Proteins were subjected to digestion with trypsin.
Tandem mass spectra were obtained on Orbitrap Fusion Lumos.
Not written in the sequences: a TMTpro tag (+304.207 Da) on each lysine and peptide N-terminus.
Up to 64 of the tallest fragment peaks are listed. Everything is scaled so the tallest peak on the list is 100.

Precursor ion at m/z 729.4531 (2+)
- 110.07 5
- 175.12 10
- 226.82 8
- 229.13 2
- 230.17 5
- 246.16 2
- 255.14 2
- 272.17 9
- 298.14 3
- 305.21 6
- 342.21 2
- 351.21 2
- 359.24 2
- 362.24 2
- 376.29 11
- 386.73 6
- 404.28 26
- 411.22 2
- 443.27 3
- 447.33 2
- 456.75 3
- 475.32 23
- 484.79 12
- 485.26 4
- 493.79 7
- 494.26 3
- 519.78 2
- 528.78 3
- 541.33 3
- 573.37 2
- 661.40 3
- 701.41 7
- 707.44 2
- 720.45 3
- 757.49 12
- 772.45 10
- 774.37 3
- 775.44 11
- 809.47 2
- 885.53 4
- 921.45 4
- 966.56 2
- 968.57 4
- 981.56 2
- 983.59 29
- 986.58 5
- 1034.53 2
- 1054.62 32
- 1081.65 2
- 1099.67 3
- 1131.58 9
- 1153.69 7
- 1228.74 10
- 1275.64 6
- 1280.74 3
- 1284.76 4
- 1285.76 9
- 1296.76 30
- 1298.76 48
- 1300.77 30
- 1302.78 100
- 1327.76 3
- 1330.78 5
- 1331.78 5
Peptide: VAPEALTLLAR [firm]
Elemental formula: C60[13C]7H117N15[15N]2O18
Monoisotopic mass: 1456.8938 Da
Share of listed intensity explained: 36%
Backbone bonds with an ion: 9 of 10
Measured neutral mass: 1456.892 Da
Order taken from the database: P3-E4
What each peak is: 1054.62 y10, 983.59 y9, 404.28 b1, 475.32 b2, 757.49 y7, 376.29 a1, 772.45 b5, 175.12 y1, 701.41 b4, 305.21 tag ion, 986.58 b7, 968.57 b7-18, 885.53 b6, 298.14 APE internal, 720.45 prec-18^2+, 1099.67 b8, 573.37 y5, 447.33 a2, 342.21 y3-17, 411.22 PEAL internal, 1081.65 b8-18, 229.13 y2-17, 359.24 y3, 966.56 y9-17, 246.16 y2
Further peaks fit a co-eluting peptide: GIWNHGSPLFMEIEPR [z=3] - 272.17 y2, 661.40 b3, 775.44 b4, 921.45 y7, 1034.53 y8, 1131.58 y9, 1275.64 y11